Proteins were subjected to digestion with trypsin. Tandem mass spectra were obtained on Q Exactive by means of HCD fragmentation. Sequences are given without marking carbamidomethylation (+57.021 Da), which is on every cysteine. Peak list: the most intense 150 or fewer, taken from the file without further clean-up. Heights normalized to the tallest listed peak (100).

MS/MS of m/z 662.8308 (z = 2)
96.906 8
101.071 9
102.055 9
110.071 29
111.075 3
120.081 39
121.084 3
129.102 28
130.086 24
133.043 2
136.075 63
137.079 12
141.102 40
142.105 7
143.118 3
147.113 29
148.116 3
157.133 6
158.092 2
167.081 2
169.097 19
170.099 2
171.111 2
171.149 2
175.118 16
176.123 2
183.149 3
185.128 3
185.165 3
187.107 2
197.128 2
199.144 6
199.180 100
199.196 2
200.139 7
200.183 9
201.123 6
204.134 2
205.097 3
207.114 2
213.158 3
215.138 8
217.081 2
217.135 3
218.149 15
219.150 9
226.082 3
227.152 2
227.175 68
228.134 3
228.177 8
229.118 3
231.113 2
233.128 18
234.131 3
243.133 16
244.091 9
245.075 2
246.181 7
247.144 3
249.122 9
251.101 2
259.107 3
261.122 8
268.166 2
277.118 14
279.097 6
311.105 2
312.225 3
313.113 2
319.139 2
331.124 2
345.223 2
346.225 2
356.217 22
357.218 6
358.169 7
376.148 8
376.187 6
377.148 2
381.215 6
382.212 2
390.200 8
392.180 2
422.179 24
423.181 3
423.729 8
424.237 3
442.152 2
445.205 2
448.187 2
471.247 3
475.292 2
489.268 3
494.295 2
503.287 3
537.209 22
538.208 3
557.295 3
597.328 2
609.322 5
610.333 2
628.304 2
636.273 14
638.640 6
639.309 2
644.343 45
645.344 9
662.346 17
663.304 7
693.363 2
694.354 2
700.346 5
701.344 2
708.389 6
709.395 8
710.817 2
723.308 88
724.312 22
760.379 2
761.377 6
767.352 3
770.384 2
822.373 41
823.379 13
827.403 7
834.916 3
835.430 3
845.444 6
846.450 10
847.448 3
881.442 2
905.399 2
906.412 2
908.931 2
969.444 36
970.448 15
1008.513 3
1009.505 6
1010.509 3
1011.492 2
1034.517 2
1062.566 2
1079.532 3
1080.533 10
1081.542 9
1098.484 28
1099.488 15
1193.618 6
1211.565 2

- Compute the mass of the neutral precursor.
  It is 1323.647 Da, since (m/z − 1.00728) × 2 gives that value.

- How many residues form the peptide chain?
  A total of 11 residues.

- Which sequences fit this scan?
  #1 LLEFVSVDSCR: high, 99%

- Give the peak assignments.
  102.055 immonium E, 120.081 immonium F, 121.084 immonium F iso1, 133.043 immonium C(cam), 158.092 y1-NH3, 169.097 int. VS-H2O, 170.099 int. VS-H2O iso1, 175.118 y1, 176.123 y1 iso1, 187.107 int. VS, 199.180 a2, 200.183 a2 iso1, 215.138 int. LE-CO, 219.150 int. FV-CO, 227.175 b2, 228.177 b2 iso1, 243.133 int. LE, 247.144 int. FV, 249.122 int. EF-CO, 259.107 int. EF-H2O, 277.118 int. EF, 356.217 b3, 357.218 b3 iso1, 376.187 int. EFV, 390.200 int. LEF, 422.179 y3, 423.181 y3 iso1, 475.292 a4, 489.268 int. LEFV, 503.287 b4, 537.209 y4, 538.208 y4 iso1, 636.273 y5, 723.308 y6, 724.312 y6 iso1, 822.373 y7, 823.379 y7 iso1, 969.444 y8, 970.448 y8 iso1, 1098.484 y9, 1099.488 y9 iso1, 1211.565 y10

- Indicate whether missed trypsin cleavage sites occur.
  Zero.

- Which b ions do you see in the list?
  b2, b3 and b4.